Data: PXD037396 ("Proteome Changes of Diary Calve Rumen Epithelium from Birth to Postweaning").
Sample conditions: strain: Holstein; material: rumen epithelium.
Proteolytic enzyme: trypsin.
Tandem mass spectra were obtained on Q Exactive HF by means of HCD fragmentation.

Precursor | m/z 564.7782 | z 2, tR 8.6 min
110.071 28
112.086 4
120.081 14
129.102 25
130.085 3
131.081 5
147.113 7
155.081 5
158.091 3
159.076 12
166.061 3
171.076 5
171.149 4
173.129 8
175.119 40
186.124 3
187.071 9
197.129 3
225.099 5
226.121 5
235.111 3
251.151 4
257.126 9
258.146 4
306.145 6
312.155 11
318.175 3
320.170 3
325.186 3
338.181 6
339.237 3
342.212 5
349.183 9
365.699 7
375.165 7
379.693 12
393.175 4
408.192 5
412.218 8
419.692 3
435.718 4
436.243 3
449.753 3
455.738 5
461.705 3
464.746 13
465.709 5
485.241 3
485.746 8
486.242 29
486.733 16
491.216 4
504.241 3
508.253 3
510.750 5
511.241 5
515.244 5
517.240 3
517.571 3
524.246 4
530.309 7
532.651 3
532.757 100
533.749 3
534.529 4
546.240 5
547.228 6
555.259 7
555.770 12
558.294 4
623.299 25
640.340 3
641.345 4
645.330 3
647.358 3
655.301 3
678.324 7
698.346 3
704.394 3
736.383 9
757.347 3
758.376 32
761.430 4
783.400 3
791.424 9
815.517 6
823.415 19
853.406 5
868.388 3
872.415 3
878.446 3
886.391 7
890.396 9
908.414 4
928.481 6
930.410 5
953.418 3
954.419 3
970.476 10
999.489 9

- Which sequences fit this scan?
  {"SAFSIHHSSR": "99%"}

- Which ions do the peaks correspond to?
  {"175.119": "y1", "486.242": "y4", "110.071": "imm. H", "623.299": "y5", "823.415": "y7", "120.081": "imm. F", "555.770": "prec-H2O(2+)", "159.076": "b2", "312.155": "y5(2+)", "970.476": "y8", "736.383": "y6", "349.183": "y3", "412.218": "y7(2+)", "485.746": "y8(2+)", "375.165": "b4-H2O", "306.145": "b3", "338.181": "internal SIH", "131.081": "a2", "393.175": "b4", "112.086": "imm. R-NH3", "320.170": "internal SIH-H2O", "158.091": "y1-NH3"}

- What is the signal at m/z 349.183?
  The peak at m/z 349.183 comes from y3, that is, the last 3 residues (SSR), charge 1+.

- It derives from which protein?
  Sad1 and UNC84 domain containing 1 (SUN1, A0AAA9TPL0), residues 87 to 96.